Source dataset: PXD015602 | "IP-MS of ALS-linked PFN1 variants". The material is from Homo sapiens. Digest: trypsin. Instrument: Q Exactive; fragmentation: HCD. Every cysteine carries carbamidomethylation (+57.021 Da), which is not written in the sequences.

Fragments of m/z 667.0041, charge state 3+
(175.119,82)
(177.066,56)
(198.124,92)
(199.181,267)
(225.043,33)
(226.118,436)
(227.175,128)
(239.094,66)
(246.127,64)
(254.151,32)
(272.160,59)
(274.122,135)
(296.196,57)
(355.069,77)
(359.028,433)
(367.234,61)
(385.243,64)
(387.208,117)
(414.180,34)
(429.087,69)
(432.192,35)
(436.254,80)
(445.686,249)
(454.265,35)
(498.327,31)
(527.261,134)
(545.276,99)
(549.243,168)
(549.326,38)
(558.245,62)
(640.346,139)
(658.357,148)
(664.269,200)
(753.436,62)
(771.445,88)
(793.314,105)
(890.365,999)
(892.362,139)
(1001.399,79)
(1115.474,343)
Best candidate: LLSALCILPQPEDMNER - 0.99
Molecular formula: C85H143N23O28S2 | Monoisotopic mass: 1997.9914 Da | Error: -0.5 ppm | Matched intensity: 78% | Bond coverage: 11 of 16 | Organism: Homo sapiens | Order taken from the database: S3-A4, P9-Q10, M14-E16
Matched peaks:
(175.119,82) "y1"
(177.066,56) "?"
(198.124,92) "internal PQ-CO"
(199.181,267) "a2"
(225.043,33) "?"
(226.118,436) "internal PQ"
(227.175,128) "b2"
(239.094,66) "?"
(246.127,64) "internal LC-CO"
(254.151,32) "internal LSA-H2O"
(272.160,59) "internal LSA"
(274.122,135) "internal LC"
(296.196,57) "b3-H2O"
(355.069,77) "?"
(359.028,433) "?"
(367.234,61) "b4-H2O"
(385.243,64) "b4"
(387.208,117) "internal LCI"
(414.180,34) "?"
(429.087,69) "?"
(432.192,35) "internal SALC"
(436.254,80) "internal LPQP"
(445.686,249) "y7^2"
(454.265,35) "?"
(498.327,31) "b5"
(527.261,134) "?"
(545.276,99) "?"
(549.243,168) "y4"
(549.326,38) "?"
(558.245,62) "y9^2"
(640.346,139) "b6-H2O"
(658.357,148) "b6"
(664.269,200) "y5"
(753.436,62) "b7-H2O"
(771.445,88) "b7"
(793.314,105) "y6"
(890.365,999) "y7"
(892.362,139) "?"
(1001.399,79) "y8-NH3"
(1115.474,343) "y9"